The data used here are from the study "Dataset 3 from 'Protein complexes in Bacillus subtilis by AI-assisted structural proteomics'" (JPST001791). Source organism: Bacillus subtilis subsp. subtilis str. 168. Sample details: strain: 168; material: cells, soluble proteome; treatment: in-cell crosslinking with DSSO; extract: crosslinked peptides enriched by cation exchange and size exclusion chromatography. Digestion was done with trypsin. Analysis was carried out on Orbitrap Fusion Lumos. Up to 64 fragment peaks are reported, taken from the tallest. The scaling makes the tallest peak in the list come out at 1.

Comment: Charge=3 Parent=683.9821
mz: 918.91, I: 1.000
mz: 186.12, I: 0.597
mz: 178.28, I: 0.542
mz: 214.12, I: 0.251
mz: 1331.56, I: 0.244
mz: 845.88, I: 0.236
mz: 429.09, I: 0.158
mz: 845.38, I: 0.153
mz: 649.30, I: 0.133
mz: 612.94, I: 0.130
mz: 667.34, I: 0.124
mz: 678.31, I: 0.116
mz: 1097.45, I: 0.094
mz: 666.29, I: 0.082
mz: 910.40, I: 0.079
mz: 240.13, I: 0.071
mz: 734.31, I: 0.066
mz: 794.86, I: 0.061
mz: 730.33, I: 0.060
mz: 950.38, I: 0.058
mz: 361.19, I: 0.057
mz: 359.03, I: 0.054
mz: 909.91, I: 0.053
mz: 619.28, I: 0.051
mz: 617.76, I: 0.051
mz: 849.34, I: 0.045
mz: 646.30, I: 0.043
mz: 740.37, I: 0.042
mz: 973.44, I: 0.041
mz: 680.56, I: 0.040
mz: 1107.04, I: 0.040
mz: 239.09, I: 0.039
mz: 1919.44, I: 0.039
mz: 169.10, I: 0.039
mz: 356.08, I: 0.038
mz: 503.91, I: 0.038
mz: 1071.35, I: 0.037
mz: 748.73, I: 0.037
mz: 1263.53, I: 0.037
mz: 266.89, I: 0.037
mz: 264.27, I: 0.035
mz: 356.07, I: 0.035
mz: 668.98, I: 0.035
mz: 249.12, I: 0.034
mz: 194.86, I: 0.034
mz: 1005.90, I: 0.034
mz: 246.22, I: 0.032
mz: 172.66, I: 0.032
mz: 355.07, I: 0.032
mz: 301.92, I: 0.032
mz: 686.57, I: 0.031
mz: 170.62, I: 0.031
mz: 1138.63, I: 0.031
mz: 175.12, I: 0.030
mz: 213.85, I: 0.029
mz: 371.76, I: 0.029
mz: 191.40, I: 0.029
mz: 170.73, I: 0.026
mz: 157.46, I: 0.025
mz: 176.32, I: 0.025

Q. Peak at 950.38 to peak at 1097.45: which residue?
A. Gap of 147.07 observed, consistent with residue mass 147.07 for phenylalanine (F).

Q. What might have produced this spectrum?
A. NVFTEKPHFTDDEWER, probability 0.99

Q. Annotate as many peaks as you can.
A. y1 at 175.12 | a2 at 186.12 | b2 at 214.12 | int FT at 249.12 | b3 at 361.19 | y14+++ at 612.94 | y9++ at 617.76 | y4 at 619.28 | y10++ at 666.29 | precursor-NH3+++ at 678.31 | y11++ at 730.33 | y5 at 734.31 | y12++ at 794.86 | y13++ at 845.38 | y13++ iso1 at 845.88 | y6 at 849.34 | y14-H2O++ at 909.91 | y14-NH3++ at 910.40 | y14++ at 918.91 | y7 at 950.38 | y8 at 1097.45 | y10 at 1331.56